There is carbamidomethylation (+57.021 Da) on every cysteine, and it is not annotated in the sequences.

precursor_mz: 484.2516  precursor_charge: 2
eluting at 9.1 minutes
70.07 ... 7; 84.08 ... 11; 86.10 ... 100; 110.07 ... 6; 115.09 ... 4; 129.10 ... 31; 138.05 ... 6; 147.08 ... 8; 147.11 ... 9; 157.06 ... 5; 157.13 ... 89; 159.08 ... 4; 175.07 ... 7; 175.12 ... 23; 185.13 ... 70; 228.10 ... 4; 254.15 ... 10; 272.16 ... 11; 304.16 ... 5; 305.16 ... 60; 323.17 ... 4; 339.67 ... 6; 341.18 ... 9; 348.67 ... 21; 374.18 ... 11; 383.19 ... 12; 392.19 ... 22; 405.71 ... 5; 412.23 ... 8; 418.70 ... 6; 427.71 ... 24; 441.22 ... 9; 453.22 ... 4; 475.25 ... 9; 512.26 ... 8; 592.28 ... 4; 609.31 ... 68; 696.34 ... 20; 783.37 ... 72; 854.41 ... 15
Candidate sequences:
1. LASSPAHER - 0.99
Modified residues: none; Elemental formula: C40H66N14O14; Calculated mass: 966.4883 Da; Precursor mass error: +0.4 ppm; Observed mass: 966.489 Da
Peak identities: y1+ = 175.12 | y2+ = 304.16 | y3+ = 441.22 | y4+ = 512.26 | y5+ = 609.31 | y5++ = 305.16 | y6+ = 696.34 | y6++ = 348.67 | y7+ = 783.37 | y7++ = 392.19 | y8+ = 854.41 | y8++ = 427.71 | b2+ = 185.13 | b3+ = 272.16 | y5-NH3+ = 592.28 | y6-H2O++ = 339.67 | y7-H2O++ = 383.19 | y8-H2O++ = 418.70 | b3-H2O+ = 254.15 | b4-H2O+ = 341.18 | a2+ = 157.13 | parent-H2O++ = 475.25 | int. SS-CO = 147.08 | int. SS-H2O = 157.06 | int. AS = 159.08 | int. SS = 175.07 | P immonium = 70.07 | L/I immonium = 86.10 | H immonium = 110.07

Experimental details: The proteins were cleaved with trypsin.